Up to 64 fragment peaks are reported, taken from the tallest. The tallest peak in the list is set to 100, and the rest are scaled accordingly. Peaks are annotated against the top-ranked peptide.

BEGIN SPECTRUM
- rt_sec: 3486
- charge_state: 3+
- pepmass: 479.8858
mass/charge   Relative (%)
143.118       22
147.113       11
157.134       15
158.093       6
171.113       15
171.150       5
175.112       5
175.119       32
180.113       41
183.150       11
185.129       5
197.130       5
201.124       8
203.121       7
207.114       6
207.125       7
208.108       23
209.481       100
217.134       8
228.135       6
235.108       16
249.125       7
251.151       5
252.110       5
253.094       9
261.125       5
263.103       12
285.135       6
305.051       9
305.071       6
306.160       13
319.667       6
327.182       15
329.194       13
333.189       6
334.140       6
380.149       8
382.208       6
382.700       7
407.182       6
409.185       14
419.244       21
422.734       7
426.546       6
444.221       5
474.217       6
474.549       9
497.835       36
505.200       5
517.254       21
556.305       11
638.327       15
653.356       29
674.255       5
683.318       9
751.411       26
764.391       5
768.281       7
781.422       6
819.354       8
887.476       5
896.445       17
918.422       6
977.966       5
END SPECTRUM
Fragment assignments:
m/z 175.119: y1
m/z 306.160: y2
m/z 419.244: y3
m/z 556.305: y4
m/z 653.356: y5
m/z 327.182: y5^2+
m/z 781.422: y6
m/z 896.445: y7
m/z 517.254: y8^2+
m/z 426.546: y10^3+
m/z 158.093: y1-NH3
m/z 764.391: y6-NH3
m/z 382.700: y6-NH3^2+
m/z 768.281: b6-NH3
m/z 474.217: parent-NH3^3+
m/z 474.549: parent-NH3^3+ 13C
Best candidate: C[Carbamidomethyl]PFHDQPHLMR
Posterior probability: 90%
Also possible: none
Modifications: carbamidomethylation on C1
Formula: C62H92N20O16S2
Calculated mass: 1436.6442 Da
Matched intensity: 27%
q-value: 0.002
From protein: Cystatin-C (Cst3, P21460)
Taxon: Mus musculus
Neutral mass: 1436.636 Da
Peptide ends: one end was not made by the enzyme
Order not fixed by the main ion series: P2-F3

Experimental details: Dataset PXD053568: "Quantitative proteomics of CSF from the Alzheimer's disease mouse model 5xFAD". The specimen is from Mus musculus. Sample details: material: cerebrospinal fluid. The proteins underwent trypsin digestion. Acquisition: HCD on Q Exactive HF.